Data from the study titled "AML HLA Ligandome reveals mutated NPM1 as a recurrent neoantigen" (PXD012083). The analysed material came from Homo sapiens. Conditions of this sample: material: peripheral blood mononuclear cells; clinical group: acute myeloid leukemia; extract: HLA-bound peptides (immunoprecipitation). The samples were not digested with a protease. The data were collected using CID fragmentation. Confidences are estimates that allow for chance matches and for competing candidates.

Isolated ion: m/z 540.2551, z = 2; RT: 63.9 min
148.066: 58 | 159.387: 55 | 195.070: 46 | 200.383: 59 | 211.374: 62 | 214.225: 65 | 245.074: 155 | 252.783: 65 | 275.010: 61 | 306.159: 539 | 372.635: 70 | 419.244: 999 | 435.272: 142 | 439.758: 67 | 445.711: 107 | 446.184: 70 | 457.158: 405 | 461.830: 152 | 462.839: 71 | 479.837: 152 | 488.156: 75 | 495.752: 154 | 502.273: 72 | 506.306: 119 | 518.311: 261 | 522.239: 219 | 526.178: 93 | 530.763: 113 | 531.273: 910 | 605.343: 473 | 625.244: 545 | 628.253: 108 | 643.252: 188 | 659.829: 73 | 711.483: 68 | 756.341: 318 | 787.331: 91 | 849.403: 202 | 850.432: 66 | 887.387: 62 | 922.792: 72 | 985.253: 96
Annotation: 306.159 y2 +MR; 419.244 y3 +L; 518.311 y4 +V; 605.343 y5 +S; 457.158 b4-H2O; 643.252 b6-H2O; 756.341 b7-H2O; 887.387 b8-H2O; 245.074 int. DE
Best match: ETDESVLMR
Assignment confidence: confident, 99%
Formula: C43H74N12O18S
Matched intensity: 44%
Cleavages seen: 4 of 8
Measured neutral mass: 1078.496 Da
Order taken from the database: E1-E4, M8-R9